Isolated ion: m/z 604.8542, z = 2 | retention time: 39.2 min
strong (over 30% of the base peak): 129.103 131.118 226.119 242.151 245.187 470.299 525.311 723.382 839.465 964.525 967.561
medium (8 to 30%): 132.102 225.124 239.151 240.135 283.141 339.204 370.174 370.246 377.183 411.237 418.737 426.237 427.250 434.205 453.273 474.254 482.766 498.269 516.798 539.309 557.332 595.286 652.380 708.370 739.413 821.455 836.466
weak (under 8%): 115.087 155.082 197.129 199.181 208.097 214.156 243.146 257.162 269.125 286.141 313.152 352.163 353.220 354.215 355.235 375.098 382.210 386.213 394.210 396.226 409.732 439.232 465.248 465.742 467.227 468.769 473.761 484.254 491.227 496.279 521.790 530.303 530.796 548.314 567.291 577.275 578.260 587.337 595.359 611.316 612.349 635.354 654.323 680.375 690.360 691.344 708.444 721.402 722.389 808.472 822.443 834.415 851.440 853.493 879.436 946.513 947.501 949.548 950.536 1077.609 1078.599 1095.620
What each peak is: 242.151 = b2; 839.465 = y8; 967.561 = y9; 964.525 = b9; 245.187 = y2; 470.299 = y4; 226.119 = int(PQ); 482.766 = b9(2+); 225.124 = b2-NH3; 595.286 = int(PGQSPQ); 739.413 = b7; 370.174 = int(PGQS); 652.380 = b6; 836.466 = b8; 339.204 = int(PQL); 474.254 = b9-NH3(2+); 539.309 = b10(2+); 557.332 = y5; 283.141 = int(PGQ); 411.237 = int(QKPG); 132.102 = y1; 370.246 = b3; 418.737 = b8(2+); 426.237 = int(SPQL); 821.455 = y8-H2O; 453.273 = y4-NH3; 947.501 = b9-NH3; 257.162 = int(QK); 822.443 = y8-NH3; 950.536 = y9-NH3; 214.156 = a2; 949.548 = y9-H2O; 530.796 = b10-NH3(2+); 313.152 = int(QSP); 473.761 = b9-H2O(2+); 1078.599 = y10-NH3; 1077.609 = b10; 721.402 = b7-H2O; 353.220 = b3-NH3; 946.513 = b9-H2O; 548.314 = y10(2+); 355.235 = y3-H2O; 530.303 = b10-H2O(2+); 409.732 = b8-H2O(2+); 1095.620 = y10; 467.227 = int(PGQSP); 155.082 = int(PG); 808.472 = a8; 635.354 = b6-NH3; 722.389 = b7-NH3; 354.215 = int(QKP)
Call: LQKPGQSPQLL (0.99)
Formula: C54H93N15O16
Precursor error: +1.1 ppm
Backbone bonds with an ion: 8 of 10
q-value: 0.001
Residues whose order the peaks leave open: P4-Q6

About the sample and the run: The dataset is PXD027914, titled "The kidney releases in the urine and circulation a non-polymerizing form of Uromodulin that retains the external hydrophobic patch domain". The origin of the sample is Homo sapiens. The sample: method: Orbitrap Fusion Lumos, chymotrypsin digest, EThcD. Digestion: chymotrypsin. Fragmentation by HCD.